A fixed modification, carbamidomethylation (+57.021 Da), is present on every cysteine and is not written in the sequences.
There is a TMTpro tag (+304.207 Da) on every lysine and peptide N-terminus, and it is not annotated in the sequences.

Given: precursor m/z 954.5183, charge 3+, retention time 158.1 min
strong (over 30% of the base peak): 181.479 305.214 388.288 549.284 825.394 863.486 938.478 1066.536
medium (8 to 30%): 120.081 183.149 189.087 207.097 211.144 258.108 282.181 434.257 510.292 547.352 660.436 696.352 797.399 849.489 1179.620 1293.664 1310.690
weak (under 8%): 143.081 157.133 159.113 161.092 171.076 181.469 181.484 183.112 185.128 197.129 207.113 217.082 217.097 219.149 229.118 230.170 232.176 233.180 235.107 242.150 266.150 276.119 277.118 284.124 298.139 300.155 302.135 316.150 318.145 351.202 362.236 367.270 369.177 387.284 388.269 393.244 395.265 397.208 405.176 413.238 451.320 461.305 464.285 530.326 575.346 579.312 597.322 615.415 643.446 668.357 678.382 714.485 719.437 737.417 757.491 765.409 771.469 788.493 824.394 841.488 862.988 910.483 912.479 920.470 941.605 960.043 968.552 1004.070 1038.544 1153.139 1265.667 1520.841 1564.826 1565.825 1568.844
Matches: {"EDFELQLNKPLALDSVFSTS": 0.99}
Mods: only the fixed ones
Precursor mass error: -0.9 ppm
Explained intensity: 70%
Protein match: Sorting and assembly machinery component 50 homolog (Samm50, Q8BGH2)
Protein positions: 298-317
Fragment ions: 825.394: b4, 305.214: whole tag, 863.486: b9²⁺, 938.478: b5, 549.284: b2, 1066.536: b6, 282.181: PLA internal, 120.081: imm F, 696.352: b3, 547.352: NK internal, 189.087: y2-H2O, 183.149: PL-CO internal, 211.144: PL internal, 510.292: PLALD internal, 797.399: a4, 207.097: y2, 1293.664: b8, 434.257: b1, 1179.620: b7, 660.436: LNK internal, 910.483: a5, 1038.544: a6, 242.150: LQ internal, 284.124: DSV-H2O internal, 968.552: b11²⁺, 668.357: a3, 395.265: PLAL internal, 1004.070: b12²⁺, 235.107: FS internal, 217.097: FS-H2O internal, 298.139: LDS-H2O internal, 207.113: FS-CO internal, 185.128: LA internal, 1153.139: b15-NH3²⁺, 788.493: QLNK internal, 276.119: y3-H2O, 302.135: DSV internal, 316.150: LDS internal, 757.491: LNKP internal, 597.322: PLALDS internal, 300.155: ALD internal, 157.133: LA-CO internal, 643.446: KPL internal, 229.118: LD internal, 920.470: b5-H2O, 1265.667: a8, 714.485: KPLA internal, 960.043: b11-NH3²⁺, 413.238: LALD internal, 277.118: FE internal

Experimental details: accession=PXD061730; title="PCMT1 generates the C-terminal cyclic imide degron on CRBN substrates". Species listed for the study: Homo sapiens and Mus musculus. The study tests whether the enzyme PCMT1 forms the C-terminal cyclic imide degron recognised by cereblon (CRBN), and how PCMT1 and CRBN regulate substrates such as GLUL and PPA1. The deposited runs are high-pH fractions of one TMT-multiplexed proteome of hippocampus from wild-type and Crbn knockout mice, with 4 mice per genotype. Protein cleavage by trypsin. Data were collected with HCD fragmentation on Orbitrap Eclipse.